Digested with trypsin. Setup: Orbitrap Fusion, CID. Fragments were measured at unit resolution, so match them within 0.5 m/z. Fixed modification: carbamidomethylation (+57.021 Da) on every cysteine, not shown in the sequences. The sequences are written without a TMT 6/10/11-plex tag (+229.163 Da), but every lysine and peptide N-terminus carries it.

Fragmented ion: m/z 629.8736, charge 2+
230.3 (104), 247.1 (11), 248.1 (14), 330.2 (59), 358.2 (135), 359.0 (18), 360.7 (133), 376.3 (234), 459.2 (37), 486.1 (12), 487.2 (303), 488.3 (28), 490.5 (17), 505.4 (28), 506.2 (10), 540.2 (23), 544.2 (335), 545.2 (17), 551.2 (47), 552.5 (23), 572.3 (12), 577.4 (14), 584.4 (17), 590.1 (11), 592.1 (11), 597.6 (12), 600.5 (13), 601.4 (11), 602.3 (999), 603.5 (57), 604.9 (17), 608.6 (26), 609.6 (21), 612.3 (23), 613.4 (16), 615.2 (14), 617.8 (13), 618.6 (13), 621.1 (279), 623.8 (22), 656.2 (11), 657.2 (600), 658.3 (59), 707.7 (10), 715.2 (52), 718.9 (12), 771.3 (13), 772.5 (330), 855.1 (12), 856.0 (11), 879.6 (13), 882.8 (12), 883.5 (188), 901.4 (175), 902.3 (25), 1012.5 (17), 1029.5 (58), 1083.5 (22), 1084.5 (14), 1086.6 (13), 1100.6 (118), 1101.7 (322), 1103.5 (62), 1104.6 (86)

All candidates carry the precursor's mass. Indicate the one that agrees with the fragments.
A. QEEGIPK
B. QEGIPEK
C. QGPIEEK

B, sequence QEGIPEK. Matched b and y ions per candidate: 6 for A, 11 for B and 5 for C.

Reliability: 99%
Peak annotations: {"330.2": "a1", "358.2": "b1", "359.0": "b1 13C", "376.3": "y1", "459.2": "a2", "487.2": "b2", "505.4": "y2", "506.2": "y2 13C", "544.2": "b3", "545.2": "b3 13C", "602.3": "y3", "603.5": "y3 13C", "621.1": "parent-18^2+", "657.2": "b4", "658.3": "b4 13C", "772.5": "y5", "883.5": "b6", "901.4": "y6", "902.3": "y6 13C"}